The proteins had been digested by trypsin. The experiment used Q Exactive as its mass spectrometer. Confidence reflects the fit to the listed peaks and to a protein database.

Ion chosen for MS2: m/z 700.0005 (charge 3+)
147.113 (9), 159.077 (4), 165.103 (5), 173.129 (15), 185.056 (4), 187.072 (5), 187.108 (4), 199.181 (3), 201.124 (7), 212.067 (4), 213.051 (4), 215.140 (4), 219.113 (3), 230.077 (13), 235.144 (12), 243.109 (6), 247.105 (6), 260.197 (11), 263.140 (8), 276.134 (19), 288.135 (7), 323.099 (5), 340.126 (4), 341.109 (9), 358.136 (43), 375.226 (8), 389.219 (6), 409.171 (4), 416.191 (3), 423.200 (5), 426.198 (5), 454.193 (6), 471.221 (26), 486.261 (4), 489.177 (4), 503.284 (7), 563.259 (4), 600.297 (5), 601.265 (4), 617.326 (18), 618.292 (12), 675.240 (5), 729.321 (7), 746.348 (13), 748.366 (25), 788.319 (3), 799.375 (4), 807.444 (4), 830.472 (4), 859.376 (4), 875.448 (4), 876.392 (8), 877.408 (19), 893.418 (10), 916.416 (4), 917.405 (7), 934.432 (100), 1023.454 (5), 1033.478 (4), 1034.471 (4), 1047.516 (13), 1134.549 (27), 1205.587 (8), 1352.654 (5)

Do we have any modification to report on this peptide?
No, nothing to report.

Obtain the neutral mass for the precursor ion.
Applying (m/z − 1.00728) × 3 yields 2096.980 Da.

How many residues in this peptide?
18 amino acid residues.

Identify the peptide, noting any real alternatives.
DNQIFQFASIGEMNQDLK (near certain, 99%)

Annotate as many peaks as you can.
ion	m/z
y1	147.113
int(AS)	159.077
int(SI-CO)	173.129
int(GE)	187.072
int(SI)	201.124
b2-H2O	212.067
b2-NH3	213.051
int(FA)	219.113
b2	230.077
int(NQ)	243.109
y2	260.197
int(FQ)	276.134
b3-H2O	340.126
b3-NH3	341.109
b3	358.136
y3	375.226
int(QIF)	389.219
int(FQF)	423.200
b4-NH3	454.193
b4	471.221
y4-NH3	486.261
int(MNQD)	489.177
y4	503.284
b5-NH3	601.265
y5	617.326
b5	618.292
b6-NH3	729.321
b6	746.348
y6	748.366
b7-NH3	876.392
y7	877.408
b7	893.418
y8-H2O	916.416
y8-NH3	917.405
y8	934.432
b9-H2O	1033.478
b9-H2O+i	1034.471
y9	1047.516
y10	1134.549
y11	1205.587
y12	1352.654

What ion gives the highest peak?
The peak at m/z 934.432 is y8: the last 8 residues (GEMNQDLK), charge 1+.

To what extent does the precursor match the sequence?
The theoretical m/z is 700.0018, which gives an error of -1.9 ppm.

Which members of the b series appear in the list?
b2, b3, b4, b5, b6 and b7.

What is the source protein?
Acyl-[acyl-carrier-protein]--UDP-N-acetylglucosamine O-acyltransferase (lpxA, Q7N8N5), residues 59 to 76.